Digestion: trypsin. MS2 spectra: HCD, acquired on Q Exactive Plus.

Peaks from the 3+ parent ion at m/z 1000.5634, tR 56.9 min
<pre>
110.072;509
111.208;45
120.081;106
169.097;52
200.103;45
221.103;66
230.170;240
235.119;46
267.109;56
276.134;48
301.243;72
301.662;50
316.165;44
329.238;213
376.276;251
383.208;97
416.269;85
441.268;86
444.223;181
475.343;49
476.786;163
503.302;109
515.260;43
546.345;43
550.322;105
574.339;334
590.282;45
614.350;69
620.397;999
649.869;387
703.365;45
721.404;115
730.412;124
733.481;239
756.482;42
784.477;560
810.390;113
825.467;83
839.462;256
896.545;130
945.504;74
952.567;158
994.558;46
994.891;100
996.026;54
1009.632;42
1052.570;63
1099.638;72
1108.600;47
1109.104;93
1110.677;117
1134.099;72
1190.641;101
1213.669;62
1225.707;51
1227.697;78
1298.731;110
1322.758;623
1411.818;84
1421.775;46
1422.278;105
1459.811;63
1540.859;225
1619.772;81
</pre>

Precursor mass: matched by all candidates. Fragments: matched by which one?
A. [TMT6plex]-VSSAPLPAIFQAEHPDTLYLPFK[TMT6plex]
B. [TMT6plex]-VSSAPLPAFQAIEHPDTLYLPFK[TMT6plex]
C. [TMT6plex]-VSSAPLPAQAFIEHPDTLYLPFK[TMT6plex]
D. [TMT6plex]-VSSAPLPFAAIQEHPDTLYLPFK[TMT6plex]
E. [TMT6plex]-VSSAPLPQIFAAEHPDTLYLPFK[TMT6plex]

B: [TMT6plex]-VSSAPLPAFQAIEHPDTLYLPFK[TMT6plex].

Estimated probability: 99%
Peak annotations: y1 at 376.276, y3 at 620.397, y4 at 733.481, y5 at 896.545, y6 at 1009.632, y7 at 1110.677, y8 at 1225.707, y9 at 1322.758, y10 at 1459.811, y10++ at 730.412, y17++ at 1108.600, y19++ at 1213.669, b1 at 329.238, b2 at 416.269, b3 at 503.302, b4 at 574.339, b6 at 784.477, b8 at 952.567, b9 at 1099.638, b10 at 1227.697, b11 at 1298.731, b12 at 1411.818, b13 at 1540.859, b14++ at 839.462, b16++ at 945.504, b17++ at 996.026, b18++ at 1052.570, b19++ at 1134.099, b20++ at 1190.641, y10-H2O++ at 721.404, a1 at 301.243, a4 at 546.345, a6 at 756.482, p-H2O+++ at 994.558, p-NH3+++ at 994.891, internal AP at 169.097, internal QA at 200.103, internal HP at 235.119, internal EH at 267.109, internal FQ at 276.134, internal PAF at 316.165, internal PAFQ at 444.223, internal PAFQA at 515.260, internal PDTLY at 590.282, internal PDTLYL at 703.365, immonium H at 110.072, immonium F at 120.081, intact tag at 230.170, y17++ 13C at 1109.104